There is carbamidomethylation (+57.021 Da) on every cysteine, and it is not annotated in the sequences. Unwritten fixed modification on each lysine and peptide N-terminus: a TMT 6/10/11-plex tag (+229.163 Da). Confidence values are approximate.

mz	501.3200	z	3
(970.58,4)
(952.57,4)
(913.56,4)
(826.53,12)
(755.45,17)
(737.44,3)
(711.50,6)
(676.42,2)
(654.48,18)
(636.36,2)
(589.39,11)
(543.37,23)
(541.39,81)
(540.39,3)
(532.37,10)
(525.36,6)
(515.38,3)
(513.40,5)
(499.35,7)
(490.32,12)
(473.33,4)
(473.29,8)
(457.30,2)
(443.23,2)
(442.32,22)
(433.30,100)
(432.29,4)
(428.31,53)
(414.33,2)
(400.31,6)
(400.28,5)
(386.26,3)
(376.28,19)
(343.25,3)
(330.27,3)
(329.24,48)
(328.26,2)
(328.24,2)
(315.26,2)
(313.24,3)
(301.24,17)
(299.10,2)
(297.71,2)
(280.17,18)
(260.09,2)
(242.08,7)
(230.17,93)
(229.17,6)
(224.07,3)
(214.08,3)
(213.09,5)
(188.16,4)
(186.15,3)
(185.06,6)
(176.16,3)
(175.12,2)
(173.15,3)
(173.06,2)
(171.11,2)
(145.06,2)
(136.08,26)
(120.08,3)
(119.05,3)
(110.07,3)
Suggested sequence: VLVLGDSGVGK
Confidence: probable
Other contenders: none in contention
PTMs: only the fixed ones; Chemical formula: C62[13C]8H122N14[15N]2O19; Error: +6.7 ppm; Intensity explained: 63%; Cleavages seen: 10 of 10; Order taken from the database: none
Assignments: 376.28 y1, 433.30 y2, 532.37 y3, 589.39 y4, 676.42 y5, 329.24 b1, 442.32 b2, 541.39 b3, 654.48 b4, 711.50 b5, 826.53 b6, 913.56 b7, 970.58 b8, 952.57 b8-H2O, 301.24 a1, 414.33 a2, 513.40 a3, 145.06 SG internal, 171.11 LG internal, 173.06 GD internal, 242.08 GDS-H2O internal, 260.09 GDS internal, 230.17 intact tag

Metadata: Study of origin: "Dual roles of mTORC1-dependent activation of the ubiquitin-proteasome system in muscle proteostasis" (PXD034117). The sample was obtained from Mus musculus. Recorded for this sample: material: skeletal muscle. The digest was prepared with trypsin. The measurements were made on Q Exactive HF.